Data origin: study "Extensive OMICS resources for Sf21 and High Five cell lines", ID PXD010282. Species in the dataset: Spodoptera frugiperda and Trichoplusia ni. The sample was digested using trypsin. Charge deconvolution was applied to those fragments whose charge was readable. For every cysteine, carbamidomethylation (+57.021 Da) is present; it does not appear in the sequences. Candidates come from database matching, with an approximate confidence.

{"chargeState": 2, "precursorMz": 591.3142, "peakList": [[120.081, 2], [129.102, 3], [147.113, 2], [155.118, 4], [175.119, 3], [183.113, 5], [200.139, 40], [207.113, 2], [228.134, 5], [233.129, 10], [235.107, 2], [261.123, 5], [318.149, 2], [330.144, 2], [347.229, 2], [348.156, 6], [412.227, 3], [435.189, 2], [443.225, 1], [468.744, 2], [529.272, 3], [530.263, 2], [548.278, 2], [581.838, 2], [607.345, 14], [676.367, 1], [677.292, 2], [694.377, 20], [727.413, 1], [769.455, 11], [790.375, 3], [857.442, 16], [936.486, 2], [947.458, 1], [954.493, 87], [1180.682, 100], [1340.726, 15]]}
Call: NLPYSPYSIK
Confidence: very strong
Modified residues: none | Formula: C56H84N12O16 | Calculated monoisotopic mass: 1180.6128 Da | Precursor error: +0.9 ppm | Bonds covered: 6 of 9 | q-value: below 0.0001 | Protein match: Tripeptidyl-peptidase 2 (LOC113501996, A0A7E5WG84) | Observed mass: 1180.614 Da
Fragment matches:
mz,ion
954.493,y8
200.139,a2
694.377,y6
857.442,y7
607.345,y5
233.129,internal-PY-CO
348.156,internal-PYS
228.134,b2
261.123,internal-PY
129.102,y1-H2O
347.229,y3
147.113,y1
330.144,internal-PYS-H2O
435.189,internal-SPYS
936.486,y8-H2O
468.744,y8-H2O(2+)
676.367,y6-H2O